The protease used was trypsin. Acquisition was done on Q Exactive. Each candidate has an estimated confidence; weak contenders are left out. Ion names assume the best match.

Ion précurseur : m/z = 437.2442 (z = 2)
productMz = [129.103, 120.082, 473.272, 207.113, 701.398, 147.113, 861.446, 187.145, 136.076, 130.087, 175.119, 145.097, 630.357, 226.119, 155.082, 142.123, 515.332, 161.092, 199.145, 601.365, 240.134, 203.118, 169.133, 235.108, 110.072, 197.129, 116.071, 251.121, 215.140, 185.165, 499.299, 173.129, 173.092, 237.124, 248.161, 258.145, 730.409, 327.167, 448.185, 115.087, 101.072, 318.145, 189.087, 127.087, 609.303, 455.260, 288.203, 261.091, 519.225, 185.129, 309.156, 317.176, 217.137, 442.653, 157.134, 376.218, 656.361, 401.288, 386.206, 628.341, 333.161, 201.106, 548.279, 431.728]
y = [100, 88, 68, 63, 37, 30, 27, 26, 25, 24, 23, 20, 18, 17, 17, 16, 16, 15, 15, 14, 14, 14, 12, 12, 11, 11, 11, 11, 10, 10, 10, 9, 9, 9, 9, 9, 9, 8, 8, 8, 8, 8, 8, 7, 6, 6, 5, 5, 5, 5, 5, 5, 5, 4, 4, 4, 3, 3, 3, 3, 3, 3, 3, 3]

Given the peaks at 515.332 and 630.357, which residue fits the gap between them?
The observed gap, 115.025, agrees with the residue mass of aspartate (D), 115.027.

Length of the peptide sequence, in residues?
Number of residues: 8.

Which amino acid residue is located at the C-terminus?
That is arginine (R).

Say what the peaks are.
* 175.119 = y1
* 288.203 = y2
* 401.288 = y3
* 515.332 = y4
* 630.357 = y5
* 701.398 = y6
* 173.092 = b2
* 155.082 = b2-H2O
* 226.119 = b3-H2O
* 145.097 = a2

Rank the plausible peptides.
ATADNILR - almost certain
Probable second peptide in the scan: ITSFMEKPGATK, charge 3, m/z 437.23; its peaks: y1 147.113, b2 215.140, y2 248.161, y4 376.218, y5 473.272, y6 601.365, y7 730.409, y8 861.446